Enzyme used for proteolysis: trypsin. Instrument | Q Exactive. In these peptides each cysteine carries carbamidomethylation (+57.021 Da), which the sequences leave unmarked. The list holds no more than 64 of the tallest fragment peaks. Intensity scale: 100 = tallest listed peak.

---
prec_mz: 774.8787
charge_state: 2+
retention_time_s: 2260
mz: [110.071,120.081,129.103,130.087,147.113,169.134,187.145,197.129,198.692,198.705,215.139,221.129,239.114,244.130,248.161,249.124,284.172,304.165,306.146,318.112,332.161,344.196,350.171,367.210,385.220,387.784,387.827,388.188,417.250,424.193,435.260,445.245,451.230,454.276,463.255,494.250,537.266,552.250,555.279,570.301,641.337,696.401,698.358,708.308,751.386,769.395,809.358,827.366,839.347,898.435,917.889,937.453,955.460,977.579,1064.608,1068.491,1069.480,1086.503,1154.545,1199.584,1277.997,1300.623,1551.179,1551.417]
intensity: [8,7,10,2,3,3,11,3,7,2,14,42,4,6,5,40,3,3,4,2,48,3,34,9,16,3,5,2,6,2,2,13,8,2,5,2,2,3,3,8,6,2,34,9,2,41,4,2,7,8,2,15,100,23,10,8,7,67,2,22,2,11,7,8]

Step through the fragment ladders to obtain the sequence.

The uncharged mass of the precursor at m/z 774.8787 (2+) is 1547.743 Da.

y fragments, read from the C-terminus, starting with one water and one proton (19.018):
y1 147.113: +128.095 = K
y2 248.161: +101.048 = T
y3 385.220: +137.059 = H
y5 570.301: +185.081 = maybe A + N, or G + Q; order not shown
y6 641.337: +71.036 = A
y7 698.358: +57.021 = G
y8 769.395: +71.037 = A
y9 898.435: +129.040 = E
y10 955.460: +57.025 = G
y11 1086.503: +131.043 = M
y12 1199.584: +113.081 = L/I
y13 1300.623: +101.039 = T
Gap from the last y ion to MH+: 248.13 = maybe F + T; order not shown

Take a proton (1.007) as the start and read the b series from the N-terminus:
b2 249.124: +248.117 = maybe F + T; order not shown
b3 350.171: +101.047 = T
b4 463.255: +113.084 = L/I

Combined: [248.117]TLMGEAGA[185.081]HTK. These steps give only the mass of each gap. Each L may be isoleucine.

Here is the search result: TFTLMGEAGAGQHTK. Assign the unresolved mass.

248.117 = TF (calculated 248.116)
185.081 = GQ (calculated 185.080)
Calculated mass 1547.740 Da; observed 1547.743 Da.

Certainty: 99%
What each peak is: 110.07 = imm(H), 120.08 = imm(F), 129.10 = y(1)-H2O, 130.09 = y(1)-NH3, 147.11 = y(1), 187.15 = internal TL-CO, 197.13 = internal TL-H2O, 215.14 = internal TL, 221.13 = a(2), 239.11 = internal HT, 248.16 = y(2), 249.12 = b(2), 318.11 = internal MGE, 332.16 = b(3)-H2O, 350.17 = b(3), 367.21 = y(3)-H2O, 385.22 = y(3), 424.19 = internal GQHT, 435.26 = a(4), 445.25 = b(4)-H2O, 463.26 = b(4), 570.30 = y(5), 641.34 = y(6), 698.36 = y(7), 751.39 = y(8)-H2O, 769.40 = y(8), 898.44 = y(9), 937.45 = y(10)-H2O, 955.46 = y(10), 1068.49 = y(11)-H2O, 1069.48 = y(11)-NH3, 1086.50 = y(11), 1199.58 = y(12), 1300.62 = y(13)